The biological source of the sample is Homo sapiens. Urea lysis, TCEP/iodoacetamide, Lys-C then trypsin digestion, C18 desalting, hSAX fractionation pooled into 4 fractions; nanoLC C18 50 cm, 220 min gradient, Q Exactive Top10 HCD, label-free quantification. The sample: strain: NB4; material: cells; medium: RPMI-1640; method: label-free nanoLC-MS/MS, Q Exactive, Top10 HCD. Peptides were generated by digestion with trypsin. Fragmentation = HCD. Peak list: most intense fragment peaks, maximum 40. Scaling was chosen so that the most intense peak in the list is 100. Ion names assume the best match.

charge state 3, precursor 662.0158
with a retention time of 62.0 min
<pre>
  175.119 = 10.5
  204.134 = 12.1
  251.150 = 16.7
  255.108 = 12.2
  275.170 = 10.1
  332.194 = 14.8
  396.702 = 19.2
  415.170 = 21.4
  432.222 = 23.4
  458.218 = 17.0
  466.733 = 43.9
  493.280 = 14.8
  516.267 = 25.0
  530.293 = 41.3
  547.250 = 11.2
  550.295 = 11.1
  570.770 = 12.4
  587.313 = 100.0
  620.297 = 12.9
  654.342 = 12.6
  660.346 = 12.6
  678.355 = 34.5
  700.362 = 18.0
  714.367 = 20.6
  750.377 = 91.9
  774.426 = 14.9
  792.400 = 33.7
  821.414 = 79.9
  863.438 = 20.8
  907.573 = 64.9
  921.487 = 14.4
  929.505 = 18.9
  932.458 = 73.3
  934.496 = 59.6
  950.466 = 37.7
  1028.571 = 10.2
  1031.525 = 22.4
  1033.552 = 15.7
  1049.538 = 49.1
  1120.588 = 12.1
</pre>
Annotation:
m/z 204.134: y2 +GK
m/z 275.170: y3 +A
m/z 332.194: y4 +G
m/z 530.293: y6 +PT
m/z 587.313: y7 +G
m/z 750.377: y8 +Y
m/z 821.414: y9 +A
m/z 934.496: y10 +L
m/z 1033.552: y11 +V
m/z 1120.588: y12 +S
m/z 251.150: b2 +HL
m/z 493.280: b4 +LE
m/z 550.295: b5 +G
m/z 678.355: b6 +Q
m/z 792.400: b7 +N
m/z 396.702: b7++
m/z 863.438: b8 +A
m/z 432.222: b8++
m/z 950.466: b9 +S
m/z 1049.538: b10 +V
m/z 660.346: b6-H2O
m/z 932.458: b9-H2O
m/z 466.733: b9-H2O++
m/z 1031.525: b10-H2O
m/z 516.267: b10-H2O++
Suggested sequence: HLLEGQNASVLAYGPTGAGK via the M+1 peak
Estimated probability: 90%
Modifications: none | Elemental formula: C87H139N25O28 | Calculated mass: 1982.0221 Da | Share of listed intensity explained: 76% | Bonds covered: 15 of 19 | Organism: Homo sapiens | Precursor neutral mass: 1983.026 Da (M+1 peak)